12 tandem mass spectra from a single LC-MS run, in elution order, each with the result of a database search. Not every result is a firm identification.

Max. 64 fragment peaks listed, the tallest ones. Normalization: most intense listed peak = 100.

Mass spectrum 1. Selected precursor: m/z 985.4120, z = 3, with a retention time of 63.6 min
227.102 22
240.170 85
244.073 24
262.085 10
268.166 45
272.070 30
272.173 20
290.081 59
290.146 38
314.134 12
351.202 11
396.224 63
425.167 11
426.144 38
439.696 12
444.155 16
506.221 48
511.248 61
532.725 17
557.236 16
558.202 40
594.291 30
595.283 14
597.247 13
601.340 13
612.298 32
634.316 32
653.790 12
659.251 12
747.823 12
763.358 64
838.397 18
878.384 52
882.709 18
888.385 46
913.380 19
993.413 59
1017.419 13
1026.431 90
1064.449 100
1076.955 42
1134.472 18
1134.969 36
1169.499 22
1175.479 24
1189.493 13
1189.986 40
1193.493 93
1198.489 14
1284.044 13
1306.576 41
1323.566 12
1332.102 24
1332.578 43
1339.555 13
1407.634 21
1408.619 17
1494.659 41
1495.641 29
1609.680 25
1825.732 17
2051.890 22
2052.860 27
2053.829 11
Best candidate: EC[+57.0215]PGIQDTPESEDSTLEADDEKSEDR isolated at M+2 [95%]
Modifications: carbamidomethylation on C2; Formula: C116H182N32O56S
Assignments:
m/z 290.15: y2
m/z 506.22: y4
m/z 634.32: y5
m/z 763.36: y6
m/z 878.38: y7
m/z 439.70: y7++
m/z 993.41: y8
m/z 1064.45: y9
m/z 532.73: y9++
m/z 1193.49: y10
m/z 597.25: y10++
m/z 1306.58: y11
m/z 653.79: y11++
m/z 1407.63: y12
m/z 1494.66: y13
m/z 747.82: y13++
m/z 1609.68: y14
m/z 913.38: y16++
m/z 1026.43: y18++
m/z 1076.96: y19++
m/z 1134.47: y20++
m/z 1198.49: y21++
m/z 888.39: y24+++
m/z 290.08: b2
m/z 444.16: b4
m/z 557.24: b5
m/z 1175.48: y10-H2O
m/z 1017.42: y18-H2O++
m/z 1189.49: y21-H2O++
m/z 1189.99: y21-NH3++
m/z 1323.57: y24-NH3++
m/z 272.07: b2-H2O
m/z 426.14: b4-H2O
m/z 262.09: a2
m/z 227.10: PE internal
m/z 268.17: PGI internal
m/z 314.13: DTP internal
m/z 396.22: PGIQ internal
m/z 511.25: PGIQD internal
m/z 558.20: PESED internal
m/z 612.30: PGIQDT internal
m/z 1134.97: y20++ 13C

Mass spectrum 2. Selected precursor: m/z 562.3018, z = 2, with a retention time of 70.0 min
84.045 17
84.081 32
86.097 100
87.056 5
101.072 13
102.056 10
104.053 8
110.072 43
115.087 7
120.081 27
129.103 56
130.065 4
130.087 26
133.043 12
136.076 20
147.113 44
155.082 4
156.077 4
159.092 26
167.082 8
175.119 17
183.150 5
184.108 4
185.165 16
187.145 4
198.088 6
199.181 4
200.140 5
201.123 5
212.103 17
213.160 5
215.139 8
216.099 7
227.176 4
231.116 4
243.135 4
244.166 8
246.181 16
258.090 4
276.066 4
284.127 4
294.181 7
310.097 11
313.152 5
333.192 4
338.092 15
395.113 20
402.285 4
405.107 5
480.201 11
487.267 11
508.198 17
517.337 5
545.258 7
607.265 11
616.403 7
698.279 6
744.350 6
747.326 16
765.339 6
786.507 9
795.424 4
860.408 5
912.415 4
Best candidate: C[+39.9949]GHGIVGTIVK [70%]
Assignments:
m/z 147.11: y1
m/z 246.18: y2
m/z 517.34: y5
m/z 616.40: y6
m/z 786.51: y8
m/z 338.09: b3
m/z 395.11: b4
m/z 508.20: b5
m/z 607.27: b6
m/z 765.34: b8
m/z 129.10: y1-H2O
m/z 130.09: y1-NH3
m/z 747.33: b8-H2O
m/z 860.41: b9-H2O
m/z 310.10: a3
m/z 480.20: a5
m/z 185.17: IV-CO internal
m/z 187.15: TI-CO internal
m/z 213.16: IV internal
m/z 215.14: TI internal
m/z 84.08: Imm-K-NH3
m/z 86.10: Imm-L/I
m/z 110.07: Imm-H

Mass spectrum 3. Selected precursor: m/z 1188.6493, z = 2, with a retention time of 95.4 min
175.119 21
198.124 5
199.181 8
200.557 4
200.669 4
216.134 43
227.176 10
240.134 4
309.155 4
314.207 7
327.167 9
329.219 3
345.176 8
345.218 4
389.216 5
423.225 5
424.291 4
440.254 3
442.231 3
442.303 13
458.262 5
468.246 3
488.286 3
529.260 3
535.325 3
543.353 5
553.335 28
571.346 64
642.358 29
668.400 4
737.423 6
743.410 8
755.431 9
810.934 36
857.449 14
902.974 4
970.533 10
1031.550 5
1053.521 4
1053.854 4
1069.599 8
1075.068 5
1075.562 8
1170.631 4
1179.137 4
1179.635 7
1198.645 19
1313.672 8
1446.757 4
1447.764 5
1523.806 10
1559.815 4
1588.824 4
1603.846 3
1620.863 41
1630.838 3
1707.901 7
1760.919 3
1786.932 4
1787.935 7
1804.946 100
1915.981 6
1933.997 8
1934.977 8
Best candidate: LLSKEPSPPIDEVINTPGVVDR isolated at M+1 [99%]
Modifications: none; Formula: C105H175N27O35
Assignments:
m/z 175.12: y1
m/z 389.22: y3
m/z 488.29: y4
m/z 642.36: y6
m/z 743.41: y7
m/z 857.45: y8
m/z 970.53: y9
m/z 1069.60: y10
m/z 1198.65: y11
m/z 1313.67: y12
m/z 1523.81: y14
m/z 1620.86: y15
m/z 810.93: y15++
m/z 1707.90: y16
m/z 1804.95: y17
m/z 902.97: y17++
m/z 1934.00: y18
m/z 1031.55: y19++
m/z 1075.07: y20++
m/z 227.18: b2
m/z 314.21: b3
m/z 442.30: b4
m/z 571.35: b5
m/z 668.40: b6
m/z 755.43: b7
m/z 1603.85: y15-NH3
m/z 1786.93: y17-H2O
m/z 1787.94: y17-NH3
m/z 1915.98: y18-H2O
m/z 424.29: b4-H2O
m/z 553.34: b5-H2O
m/z 737.42: b7-H2O
m/z 199.18: a2
m/z 543.35: a5
m/z 1179.14: precursor-H2O++
m/z 1179.64: precursor-NH3++
m/z 198.12: SK-H2O internal
m/z 216.13: SK internal
m/z 327.17: SKE-H2O internal
m/z 329.22: LSK internal
m/z 345.18: SKE internal
m/z 423.23: PPID internal
m/z 442.23: SKEP internal
m/z 458.26: LSKE internal
m/z 468.25: PGVVD internal
m/z 1075.56: y20++ 13C

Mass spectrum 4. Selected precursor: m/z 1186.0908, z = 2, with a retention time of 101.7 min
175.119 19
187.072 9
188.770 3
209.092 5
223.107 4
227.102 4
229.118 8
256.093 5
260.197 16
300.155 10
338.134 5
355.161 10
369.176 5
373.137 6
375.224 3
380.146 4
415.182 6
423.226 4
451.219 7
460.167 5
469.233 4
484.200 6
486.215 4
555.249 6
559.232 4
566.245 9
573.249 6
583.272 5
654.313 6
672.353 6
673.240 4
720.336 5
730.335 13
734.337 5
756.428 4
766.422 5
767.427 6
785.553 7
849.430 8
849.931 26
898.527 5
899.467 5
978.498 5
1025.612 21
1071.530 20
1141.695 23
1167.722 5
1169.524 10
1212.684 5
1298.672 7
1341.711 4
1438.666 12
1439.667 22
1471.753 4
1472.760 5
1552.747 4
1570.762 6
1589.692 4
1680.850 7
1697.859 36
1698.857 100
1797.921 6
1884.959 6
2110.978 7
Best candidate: GEIDASVPEMEADLRGPQVDIK isolated at M+2 [98%]
Modifications: none; Formula: C100H165N27O37S
Assignments:
m/z 260.20: y2
m/z 375.22: y3
m/z 756.43: y7
m/z 1025.61: y9
m/z 1471.75: y13
m/z 1697.86: y15
m/z 849.43: y15++
m/z 187.07: b2
m/z 300.16: b3
m/z 415.18: b4
m/z 486.22: b5
m/z 573.25: b6
m/z 654.31: b7-H2O
m/z 849.93: y15++ 13C
m/z 1472.76: y13 13C
m/z 1698.86: y15 13C

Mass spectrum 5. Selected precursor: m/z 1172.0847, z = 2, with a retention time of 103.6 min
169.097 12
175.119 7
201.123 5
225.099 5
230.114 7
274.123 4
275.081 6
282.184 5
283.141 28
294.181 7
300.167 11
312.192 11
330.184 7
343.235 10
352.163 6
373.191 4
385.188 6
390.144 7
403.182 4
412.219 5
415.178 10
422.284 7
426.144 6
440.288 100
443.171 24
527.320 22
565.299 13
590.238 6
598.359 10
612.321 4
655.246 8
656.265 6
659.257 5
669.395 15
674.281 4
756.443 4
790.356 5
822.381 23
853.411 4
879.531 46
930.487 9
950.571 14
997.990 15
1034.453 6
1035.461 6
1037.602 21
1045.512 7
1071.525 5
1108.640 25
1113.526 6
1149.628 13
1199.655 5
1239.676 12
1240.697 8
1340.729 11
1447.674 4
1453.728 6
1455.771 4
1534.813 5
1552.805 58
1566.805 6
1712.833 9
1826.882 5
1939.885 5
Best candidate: ISFPANC[+57.0215]PDTMASAPIAASPPVK isolated at M+1 [99%]
Modifications: carbamidomethylation on C7; Formula: C103H164N26O32S2
Assignments:
m/z 343.24: y3
m/z 440.29: y4
m/z 527.32: y5
m/z 598.36: y6
m/z 669.40: y7
m/z 879.53: y9
m/z 950.57: y10
m/z 1037.60: y11
m/z 1108.64: y12
m/z 1239.68: y13
m/z 1340.73: y14
m/z 1552.81: y16
m/z 1712.83: y17
m/z 1826.88: y18
m/z 997.99: y20++
m/z 1071.53: y21++
m/z 201.12: b2
m/z 790.36: b7
m/z 330.18: b3-H2O
m/z 612.32: b6-H2O
m/z 169.10: PA internal
m/z 230.11: ASA internal
m/z 275.08: NC[+57.0215] internal
m/z 282.18: API internal
m/z 283.14: PAN internal
m/z 294.18: PPV internal
m/z 443.17: PANC[+57.0215] internal

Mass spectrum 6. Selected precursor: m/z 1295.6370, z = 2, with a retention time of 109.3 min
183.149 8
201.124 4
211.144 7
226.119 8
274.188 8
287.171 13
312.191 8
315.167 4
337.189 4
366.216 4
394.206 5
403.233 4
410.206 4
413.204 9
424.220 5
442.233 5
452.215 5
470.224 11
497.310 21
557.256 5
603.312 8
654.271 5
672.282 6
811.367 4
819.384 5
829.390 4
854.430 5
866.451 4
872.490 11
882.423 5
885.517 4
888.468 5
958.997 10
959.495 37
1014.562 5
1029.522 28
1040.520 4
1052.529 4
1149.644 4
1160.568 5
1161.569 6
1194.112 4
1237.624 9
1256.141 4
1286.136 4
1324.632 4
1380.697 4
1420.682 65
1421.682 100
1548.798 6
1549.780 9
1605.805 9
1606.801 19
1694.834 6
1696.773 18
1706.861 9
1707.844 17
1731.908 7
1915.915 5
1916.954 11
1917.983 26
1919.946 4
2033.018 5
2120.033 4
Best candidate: DSGPLSDPITGKPYMPLSEAEEVR isolated at M+2 [99%]
Modifications: none; Formula: C112H178N28O40S
Assignments:
m/z 274.19: y2
m/z 403.23: y3
m/z 603.31: y5
m/z 819.38: y7
m/z 1029.52: y9
m/z 1160.57: y10
m/z 1420.68: y12
m/z 1548.80: y13
m/z 1605.81: y14
m/z 1706.86: y15
m/z 1916.95: y17
m/z 959.00: y17++
m/z 470.22: b5
m/z 557.26: b6
m/z 672.28: b7
m/z 882.42: b9
m/z 452.22: b5-H2O
m/z 654.27: b7-H2O
m/z 442.23: a5
m/z 854.43: a9
m/z 1286.14: precursor-NH3++
m/z 287.17: TGK internal
m/z 312.19: PIT internal
m/z 413.20: PLSD internal
m/z 497.31: PITGK internal
m/z 959.50: y17++ 13C
m/z 1161.57: y10 13C
m/z 1421.68: y12 13C
m/z 1606.80: y14 13C

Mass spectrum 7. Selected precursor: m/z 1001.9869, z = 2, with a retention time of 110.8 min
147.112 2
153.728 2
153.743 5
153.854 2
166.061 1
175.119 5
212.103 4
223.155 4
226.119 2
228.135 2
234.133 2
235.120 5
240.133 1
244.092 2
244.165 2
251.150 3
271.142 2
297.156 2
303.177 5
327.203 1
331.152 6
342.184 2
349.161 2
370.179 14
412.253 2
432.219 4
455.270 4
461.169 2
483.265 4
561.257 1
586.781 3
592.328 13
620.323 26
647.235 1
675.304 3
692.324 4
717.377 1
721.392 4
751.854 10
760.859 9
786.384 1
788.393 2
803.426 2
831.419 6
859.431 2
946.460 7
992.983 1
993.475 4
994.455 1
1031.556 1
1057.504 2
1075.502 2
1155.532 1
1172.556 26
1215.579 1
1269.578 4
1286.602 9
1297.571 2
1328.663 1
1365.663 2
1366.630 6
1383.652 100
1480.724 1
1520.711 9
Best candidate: C[+39.9949]LLIHPNPESALNEEAGR [70%]
Assignments:
m/z 175.12: y1
m/z 303.18: y3
m/z 432.22: y4
m/z 561.26: y5
m/z 675.30: y6
m/z 788.39: y7
m/z 859.43: y8
m/z 946.46: y9
m/z 1075.50: y10
m/z 1172.56: y11
m/z 586.78: y11++
m/z 1286.60: y12
m/z 1383.65: y13
m/z 692.32: y13++
m/z 1520.71: y14
m/z 760.86: y14++
m/z 370.18: b3
m/z 483.27: b4
m/z 620.32: b5
m/z 717.38: b6
m/z 831.42: b7
m/z 1057.50: b9
m/z 1215.58: b11
m/z 1328.66: b12
m/z 786.38: b14++
m/z 1155.53: y11-NH3
m/z 1269.58: y12-NH3
m/z 1366.63: y13-NH3
m/z 751.85: y14-H2O++
m/z 342.18: a3
m/z 455.27: a4
m/z 592.33: a5
m/z 803.43: a7
m/z 992.98: precursor-H2O++
m/z 993.48: precursor-NH3++
m/z 212.10: PN internal
m/z 223.16: IH-CO internal
m/z 228.14: LN internal
m/z 235.12: HP internal
m/z 244.09: NE internal
m/z 251.15: IH internal
m/z 349.16: HPN internal

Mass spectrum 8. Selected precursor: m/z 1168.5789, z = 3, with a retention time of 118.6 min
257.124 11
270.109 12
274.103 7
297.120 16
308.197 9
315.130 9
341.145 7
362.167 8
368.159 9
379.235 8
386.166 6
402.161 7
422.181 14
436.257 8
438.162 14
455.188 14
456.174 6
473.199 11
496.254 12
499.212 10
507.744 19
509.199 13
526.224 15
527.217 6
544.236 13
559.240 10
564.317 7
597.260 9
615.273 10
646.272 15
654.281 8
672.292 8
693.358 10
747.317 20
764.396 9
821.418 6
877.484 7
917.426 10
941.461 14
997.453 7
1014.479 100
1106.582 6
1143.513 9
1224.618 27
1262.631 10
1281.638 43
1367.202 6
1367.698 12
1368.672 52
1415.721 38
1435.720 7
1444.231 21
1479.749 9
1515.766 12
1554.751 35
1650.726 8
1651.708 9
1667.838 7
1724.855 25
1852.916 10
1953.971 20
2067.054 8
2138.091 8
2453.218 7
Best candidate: ASEGQAAGPPIAGQEALTQGLWSGPLPGLTSHC[+57.0215]SR isolated at M+2 [99%]
Modifications: carbamidomethylation on C33; Formula: C150H237N45O50S
Assignments:
m/z 422.18: y3
m/z 559.24: y4
m/z 646.27: y5
m/z 747.32: y6
m/z 917.43: y8
m/z 1014.48: y9
m/z 507.74: y9++
m/z 1224.62: y11
m/z 1281.64: y12
m/z 1368.67: y13
m/z 1554.75: y14
m/z 1667.84: y15
m/z 1724.86: y16
m/z 1852.92: y17
m/z 1953.97: y18
m/z 2067.05: y19
m/z 2138.09: y20
m/z 1367.20: y26++
m/z 1415.72: y27++
m/z 1444.23: y28++
m/z 1479.75: y29++
m/z 473.20: b5
m/z 544.24: b6
m/z 615.27: b7
m/z 672.29: b8
m/z 315.13: y5-NH3++
m/z 997.45: y9-NH3
m/z 1435.72: y28-NH3++
m/z 270.11: b3-H2O
m/z 455.19: b5-H2O
m/z 456.17: b5-NH3
m/z 526.22: b6-H2O
m/z 597.26: b7-H2O
m/z 654.28: b8-H2O
m/z 257.12: GQA internal
m/z 274.10: SEG internal
m/z 308.20: PPI internal
m/z 379.24: PPIA internal
m/z 386.17: EGQA internal
m/z 402.16: SEGQ internal
m/z 436.26: PPIAG internal
m/z 564.32: PPIAGQ internal
m/z 1367.70: y26++ 13C

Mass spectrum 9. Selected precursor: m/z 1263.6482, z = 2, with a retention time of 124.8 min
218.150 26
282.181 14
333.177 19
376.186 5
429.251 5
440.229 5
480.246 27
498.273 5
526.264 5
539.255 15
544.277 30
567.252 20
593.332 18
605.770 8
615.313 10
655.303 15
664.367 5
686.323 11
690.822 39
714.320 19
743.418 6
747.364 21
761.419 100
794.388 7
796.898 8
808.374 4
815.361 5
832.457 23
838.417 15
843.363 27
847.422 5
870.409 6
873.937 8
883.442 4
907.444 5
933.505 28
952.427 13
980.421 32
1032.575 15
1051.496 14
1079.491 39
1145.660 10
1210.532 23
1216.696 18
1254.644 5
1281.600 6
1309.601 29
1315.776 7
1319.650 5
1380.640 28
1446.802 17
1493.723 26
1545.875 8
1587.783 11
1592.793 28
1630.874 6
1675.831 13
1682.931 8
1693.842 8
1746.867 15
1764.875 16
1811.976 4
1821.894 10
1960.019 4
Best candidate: GDLSGHFEHVMVALVTAPALFDAK isolated at M+1 [99%]
Modifications: none; Formula: C115H177N29O33S
Assignments:
m/z 218.15: y2
m/z 333.18: y3
m/z 480.25: y4
m/z 593.33: y5
m/z 664.37: y6
m/z 761.42: y7
m/z 832.46: y8
m/z 933.51: y9
m/z 1032.58: y10
m/z 1145.66: y11
m/z 1216.70: y12
m/z 1446.80: y14
m/z 1545.88: y15
m/z 1682.93: y16
m/z 1811.98: y17
m/z 567.25: b6
m/z 714.32: b7
m/z 843.36: b8
m/z 980.42: b9
m/z 1079.49: b10
m/z 1210.53: b11
m/z 1309.60: b12
m/z 655.30: b12++
m/z 1380.64: b13
m/z 690.82: b13++
m/z 1493.72: b14
m/z 747.36: b14++
m/z 1592.79: b15
m/z 796.90: b15++
m/z 1693.84: b16
m/z 847.42: b16++
m/z 1764.88: b17
m/z 1675.83: b16-H2O
m/z 838.42: b16-H2O++
m/z 1746.87: b17-H2O
m/z 873.94: b17-H2O++
m/z 539.26: a6
m/z 686.32: a7
m/z 952.43: a9
m/z 1051.50: a10
m/z 1281.60: a12
m/z 1254.64: precursor-NH3++
m/z 282.18: PAL internal
m/z 376.19: LFD internal
m/z 429.25: PALF internal
m/z 544.28: PALFD internal
m/z 615.31: PALFDA internal

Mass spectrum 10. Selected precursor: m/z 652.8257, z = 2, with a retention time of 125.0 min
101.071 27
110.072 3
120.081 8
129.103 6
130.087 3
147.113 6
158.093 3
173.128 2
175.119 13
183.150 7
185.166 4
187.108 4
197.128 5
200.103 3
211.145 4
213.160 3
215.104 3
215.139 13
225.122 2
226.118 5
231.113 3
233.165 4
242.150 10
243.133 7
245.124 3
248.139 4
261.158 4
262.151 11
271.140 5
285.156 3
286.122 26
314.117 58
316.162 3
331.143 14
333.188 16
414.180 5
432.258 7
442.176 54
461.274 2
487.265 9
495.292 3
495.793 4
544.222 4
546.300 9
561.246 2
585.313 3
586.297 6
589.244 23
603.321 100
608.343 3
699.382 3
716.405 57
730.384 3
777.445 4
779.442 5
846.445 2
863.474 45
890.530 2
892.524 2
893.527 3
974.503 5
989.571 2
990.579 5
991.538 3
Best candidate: C[+39.9949]GLQFLGNVASR [70%]
Assignments:
m/z 175.12: y1
m/z 262.15: y2
m/z 333.19: y3
m/z 432.26: y4
m/z 546.30: y5
m/z 603.32: y6
m/z 716.41: y7
m/z 863.47: y8
m/z 991.54: y9
m/z 314.12: b3
m/z 442.18: b4
m/z 589.24: b5
m/z 158.09: y1-NH3
m/z 245.12: y2-NH3
m/z 316.16: y3-NH3
m/z 585.31: y6-H2O
m/z 586.30: y6-NH3
m/z 699.38: y7-NH3
m/z 846.45: y8-NH3
m/z 974.50: y9-NH3
m/z 487.27: y9-H2O++
m/z 286.12: a3
m/z 414.18: a4
m/z 561.25: a5
m/z 233.17: FL-CO internal
m/z 242.15: LQ internal
m/z 261.16: FL internal
m/z 271.14: GNV internal
m/z 285.16: LGN internal
m/z 101.07: Imm-Q
m/z 120.08: Imm-F

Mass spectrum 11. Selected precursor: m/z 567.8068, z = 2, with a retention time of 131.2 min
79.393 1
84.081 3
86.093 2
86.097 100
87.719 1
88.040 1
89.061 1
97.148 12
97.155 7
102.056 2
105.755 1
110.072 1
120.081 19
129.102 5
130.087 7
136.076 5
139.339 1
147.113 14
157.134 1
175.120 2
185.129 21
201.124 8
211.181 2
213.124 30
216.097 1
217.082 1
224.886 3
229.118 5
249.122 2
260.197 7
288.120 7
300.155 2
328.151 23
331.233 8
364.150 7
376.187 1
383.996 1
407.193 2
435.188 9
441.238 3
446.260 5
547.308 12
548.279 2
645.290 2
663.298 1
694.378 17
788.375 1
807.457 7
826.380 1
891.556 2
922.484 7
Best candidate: [+27.9949]-AIDLFTDAIK [85%]
Modifications: formylation on the N-terminus; Formula: C52H83N11O17
Assignments:
m/z 147.11: y1
m/z 260.20: y2
m/z 331.23: y3
m/z 446.26: y4
m/z 547.31: y5
m/z 694.38: y6
m/z 807.46: y7
m/z 922.48: y8
m/z 213.12: b2
m/z 328.15: b3
m/z 441.24: b4
m/z 129.10: y1-H2O
m/z 130.09: y1-NH3
m/z 185.13: a2
m/z 300.16: a3
m/z 201.12: ID-CO internal
m/z 217.08: TD internal
m/z 229.12: ID internal
m/z 249.12: FT internal
m/z 288.12: TDA internal
m/z 364.15: FTD internal
m/z 376.19: DLF internal
m/z 435.19: FTDA internal
m/z 84.08: Imm-K-NH3
m/z 86.10: Imm-L/I
m/z 88.04: Imm-D
m/z 120.08: Imm-F

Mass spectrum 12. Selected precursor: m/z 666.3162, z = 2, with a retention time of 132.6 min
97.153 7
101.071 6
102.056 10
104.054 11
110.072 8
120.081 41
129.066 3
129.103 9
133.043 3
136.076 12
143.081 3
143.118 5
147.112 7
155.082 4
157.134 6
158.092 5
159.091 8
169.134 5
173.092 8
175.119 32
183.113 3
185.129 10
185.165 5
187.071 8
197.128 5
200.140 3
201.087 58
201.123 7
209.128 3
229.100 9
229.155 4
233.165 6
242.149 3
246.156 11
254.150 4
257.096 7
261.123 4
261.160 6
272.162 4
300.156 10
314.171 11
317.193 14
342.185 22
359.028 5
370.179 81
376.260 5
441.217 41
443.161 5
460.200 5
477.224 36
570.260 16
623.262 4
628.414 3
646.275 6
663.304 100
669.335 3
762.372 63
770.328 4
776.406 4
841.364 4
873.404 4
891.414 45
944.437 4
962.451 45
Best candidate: C[+39.9949]LIAEVWC[+57.0215]AAR [75%]
Assignments:
m/z 175.12: y1
m/z 246.16: y2
m/z 317.19: y3
m/z 477.22: y4
m/z 663.30: y5
m/z 762.37: y6
m/z 891.41: y7
m/z 962.45: y8
m/z 257.10: b2
m/z 370.18: b3
m/z 441.22: b4
m/z 570.26: b5
m/z 158.09: y1-NH3
m/z 460.20: y4-NH3
m/z 646.28: y5-NH3
m/z 873.40: y7-H2O
m/z 944.44: y8-H2O
m/z 229.10: a2
m/z 342.19: a3
m/z 143.08: AA internal
m/z 157.13: IA-CO internal
m/z 173.09: AE-CO internal
m/z 185.13: IA internal
m/z 201.09: AE internal
m/z 300.16: AEV internal
m/z 314.17: IAE internal
m/z 102.06: Imm-E
m/z 133.04: Imm-C(cam)
m/z 159.09: Imm-W

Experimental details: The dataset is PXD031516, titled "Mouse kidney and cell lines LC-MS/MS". The sample comes from Mus musculus. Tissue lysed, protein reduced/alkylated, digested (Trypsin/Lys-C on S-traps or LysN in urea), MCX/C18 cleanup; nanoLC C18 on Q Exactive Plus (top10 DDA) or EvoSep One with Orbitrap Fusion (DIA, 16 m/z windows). Conditions of this sample: genotype: wild type. Protein cleavage by trypsin. Fragmentation by HCD.